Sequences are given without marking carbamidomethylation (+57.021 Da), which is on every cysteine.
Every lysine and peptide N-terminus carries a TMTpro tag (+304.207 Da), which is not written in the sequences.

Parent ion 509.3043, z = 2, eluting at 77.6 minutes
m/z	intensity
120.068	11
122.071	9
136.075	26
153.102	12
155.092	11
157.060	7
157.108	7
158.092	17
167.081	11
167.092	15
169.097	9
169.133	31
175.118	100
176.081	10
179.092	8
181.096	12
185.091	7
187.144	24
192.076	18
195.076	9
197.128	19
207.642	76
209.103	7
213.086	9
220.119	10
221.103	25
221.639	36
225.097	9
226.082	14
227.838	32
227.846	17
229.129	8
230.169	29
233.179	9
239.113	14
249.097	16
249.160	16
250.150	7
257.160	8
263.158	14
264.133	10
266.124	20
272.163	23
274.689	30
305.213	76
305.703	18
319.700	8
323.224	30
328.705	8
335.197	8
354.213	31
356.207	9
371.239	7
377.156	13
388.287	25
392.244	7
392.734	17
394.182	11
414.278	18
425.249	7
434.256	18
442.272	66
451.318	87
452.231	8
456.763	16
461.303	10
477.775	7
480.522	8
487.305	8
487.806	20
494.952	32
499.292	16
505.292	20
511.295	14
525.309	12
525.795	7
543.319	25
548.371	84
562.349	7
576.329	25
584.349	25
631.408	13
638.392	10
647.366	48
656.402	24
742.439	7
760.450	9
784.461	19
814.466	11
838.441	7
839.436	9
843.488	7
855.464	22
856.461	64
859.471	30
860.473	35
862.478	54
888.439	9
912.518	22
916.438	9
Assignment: EAAAPVR (prob. 90%)
PTMs: only the fixed ones
Calculated mass: 1016.5939 Da
Precursor mass error: +0.1 ppm
Explained intensity: 25%
Protein match: Unconventional myosin-IXb (MYO9B, Q13459)
Location: 2089-2095
Taxon: Homo sapiens
Order not shown by the fragments: P5-V6
Interpreted peaks:
| m/z | ion |
|---|---|
| 175.118 | y1 |
| 305.213 | tag ion |
| 442.272 | y4 |
| 647.366 | b4 |
| 221.639 | y4++ |
| 354.213 | y3-NH3 |
| 576.329 | b3 |
| 584.349 | y6 |
| 505.292 | b2 |
| 434.256 | b1 |
| 158.092 | y1-NH3 |
| 257.160 | y5++ |
| 157.108 | y1-H2O |
| 425.249 | y4-NH3 |
| 371.239 | y3 |
| 843.488 | b6 |

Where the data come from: Sample: Homo sapiens. Experimental condition: method: TMTpro 18-plex, Orbitrap HCD MS2. Protein digestion was performed with trypsin. Fragmented by HCD.